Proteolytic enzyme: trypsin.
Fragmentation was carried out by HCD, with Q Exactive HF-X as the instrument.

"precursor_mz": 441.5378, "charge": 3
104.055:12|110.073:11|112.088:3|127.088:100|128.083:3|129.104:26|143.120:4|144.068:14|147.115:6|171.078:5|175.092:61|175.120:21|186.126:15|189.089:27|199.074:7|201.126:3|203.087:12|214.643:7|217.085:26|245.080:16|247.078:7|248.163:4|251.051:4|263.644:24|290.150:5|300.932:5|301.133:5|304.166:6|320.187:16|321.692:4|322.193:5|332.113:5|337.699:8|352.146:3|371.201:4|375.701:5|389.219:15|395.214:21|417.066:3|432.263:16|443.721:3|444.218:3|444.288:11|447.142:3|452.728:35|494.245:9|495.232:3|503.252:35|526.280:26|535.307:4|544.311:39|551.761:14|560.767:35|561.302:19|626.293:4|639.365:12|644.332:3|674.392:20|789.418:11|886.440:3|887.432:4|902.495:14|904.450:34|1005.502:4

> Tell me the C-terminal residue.
Arginine (R)

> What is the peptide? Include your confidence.
AMDTN[+0.9840]DIEKER [99%]

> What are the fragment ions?
175.092 -> a2, 560.767 -> y9^2, 452.728 -> y7^2, 503.252 -> y8^2, 904.450 -> y7, 189.089 -> internal-DT-CO, 217.085 -> internal-DT, 175.120 -> y1, 395.214 -> y6^2, 674.392 -> y5, 561.302 -> y4, 432.263 -> y3, 551.761 -> y9-H2O^2, 203.087 -> b2, 104.055 -> immonium M, 789.418 -> y6, 494.245 -> y8-H2O^2, 337.699 -> y5^2, 199.074 -> internal-DT-H2O, 247.078 -> internal-MD, 304.166 -> y2, 332.113 -> internal-DTN[+0.9840], 626.293 -> y10^2, 1005.502 -> y8, 447.142 -> internal-DTN[+0.9840]D, 886.440 -> y7-H2O, 444.218 -> y7-NH3^2, 443.721 -> y7-H2O^2, 112.088 -> immonium R-NH3

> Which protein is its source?
Large ribosomal subunit assembly factor BipA (typA, A0AB35FWT7, Leuconostoc gelidum), residues 44 to 54; number of other genes with the same peptide: 1.